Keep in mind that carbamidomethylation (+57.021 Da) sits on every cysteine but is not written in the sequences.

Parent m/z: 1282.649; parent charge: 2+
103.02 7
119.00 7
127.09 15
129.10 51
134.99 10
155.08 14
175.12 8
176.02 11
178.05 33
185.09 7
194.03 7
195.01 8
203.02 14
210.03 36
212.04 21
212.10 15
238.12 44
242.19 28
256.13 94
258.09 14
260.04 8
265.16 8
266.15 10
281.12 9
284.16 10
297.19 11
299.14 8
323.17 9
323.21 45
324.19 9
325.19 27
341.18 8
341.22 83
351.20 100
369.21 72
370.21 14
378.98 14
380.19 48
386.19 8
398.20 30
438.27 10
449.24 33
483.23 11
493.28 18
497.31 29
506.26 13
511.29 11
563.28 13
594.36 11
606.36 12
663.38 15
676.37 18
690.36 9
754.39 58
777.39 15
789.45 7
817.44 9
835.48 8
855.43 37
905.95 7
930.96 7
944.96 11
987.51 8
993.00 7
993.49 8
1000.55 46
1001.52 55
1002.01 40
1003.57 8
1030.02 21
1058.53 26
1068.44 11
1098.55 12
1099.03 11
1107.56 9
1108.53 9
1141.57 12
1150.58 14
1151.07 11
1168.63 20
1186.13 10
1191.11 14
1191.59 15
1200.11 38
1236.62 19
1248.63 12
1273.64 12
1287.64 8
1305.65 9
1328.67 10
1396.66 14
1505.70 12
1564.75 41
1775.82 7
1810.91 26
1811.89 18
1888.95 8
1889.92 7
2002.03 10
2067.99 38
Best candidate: GPTIKPCPPCKCPAPNLLGGPSVF - confident
Formula: C114H182N30O31S3
Calculated mass: 2563.2749 Da
Explained intensity: 67%
Neutral mass: 2563.283 Da
Fragment ions:
- a2, 127.09
- b2, 155.08
- int(PS), 185.09
- int(PN), 212.10
- b3-H2O, 238.12
- int(IK), 242.19
- b3, 256.13
- int(PC), 258.09
- y2, 265.16
- int(PAP), 266.15
- int(PSV), 284.16
- int(GGPS), 299.14
- int(PNL), 325.19
- int(GPSV), 341.18
- a4, 341.22
- b4-H2O, 351.20
- b4, 369.21
- int(PAPN), 380.19
- int(KPC), 386.19
- int(PNLL), 438.27
- y4, 449.24
- int(PAPNL), 493.28
- b5, 497.31
- y5, 506.26
- y6, 563.28
- b6, 594.36
- int(PAPNLL), 606.36
- y7, 676.37
- b7, 754.39
- y8, 789.45
- y17++, 905.95
- b17++, 944.96
- b18-NH3++, 993.00
- y10, 1000.55
- b18++, 1001.52
- b19++, 1030.02
- b20++, 1058.53
- y20++, 1098.55
- b10, 1108.53
- b22-H2O++, 1141.57
- b22++, 1150.58
- y12, 1168.63
- b23-H2O++, 1191.11
- b23-NH3++, 1191.59
- b23++, 1200.11
- b11, 1236.62
- precursor-H2O++, 1273.64
- y13, 1328.67
- b12, 1396.66
- b14, 1564.75
- b16, 1775.82
- y17, 1810.91
- b17, 1888.95
- b18, 2002.03
- y19, 2067.99

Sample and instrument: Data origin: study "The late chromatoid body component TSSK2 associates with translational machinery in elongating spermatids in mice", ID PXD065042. Origin (species): Mus musculus. The proteins underwent trypsin digestion. Data were collected with HCD fragmentation on Q Exactive HF.